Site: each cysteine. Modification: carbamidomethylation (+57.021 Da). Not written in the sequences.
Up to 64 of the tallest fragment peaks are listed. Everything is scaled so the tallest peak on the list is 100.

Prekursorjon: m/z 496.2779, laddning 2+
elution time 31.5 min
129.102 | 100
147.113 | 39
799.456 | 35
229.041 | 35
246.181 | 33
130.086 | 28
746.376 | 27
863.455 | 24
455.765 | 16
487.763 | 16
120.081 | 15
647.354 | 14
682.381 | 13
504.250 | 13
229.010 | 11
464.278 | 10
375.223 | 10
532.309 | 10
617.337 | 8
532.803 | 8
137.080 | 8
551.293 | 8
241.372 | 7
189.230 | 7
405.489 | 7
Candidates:
1. KDM(+15.99)LLEVK (firm, 99%)
Modified residues: oxidation on M3
Chemical formula: C43H78N10O14S
Calculated monoisotopic mass: 990.5420 Da
Share of listed intensity explained: 71%
Backbone bonds with an ion: 5 of 7
Protein's organism: Homo sapiens
Neutral mass: 990.541 Da
Peak assignments:
129.102 | 100 y1-18
147.113 | 39 y1
799.456 | 35 y7-64
229.041 | 35 n/a
246.181 | 33 y2
130.086 | 28 y1-17
746.376 | 27 b6
863.455 | 24 y7
455.765 | 16 n/a
487.763 | 16 precursor-17(2+)
120.081 | 15 n/a
647.354 | 14 n/a
682.381 | 13 b6-64
504.250 | 13 b4
229.010 | 11 n/a
464.278 | 10 precursor-64(2+)
375.223 | 10 y3
532.309 | 10 n/a
617.337 | 8 b5
532.803 | 8 n/a
137.080 | 8 n/a
551.293 | 8 n/a
241.372 | 7 n/a
189.230 | 7 n/a
405.489 | 7 n/a

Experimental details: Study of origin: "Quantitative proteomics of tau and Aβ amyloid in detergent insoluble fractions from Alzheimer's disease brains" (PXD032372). This sample is of Homo sapiens origin. Sample details: material: frontal cortex; clinical group: Alzheimer's disease. Digestion was done with Lys-N. MS/MS on Orbitrap Eclipse, fragmentation by HCD.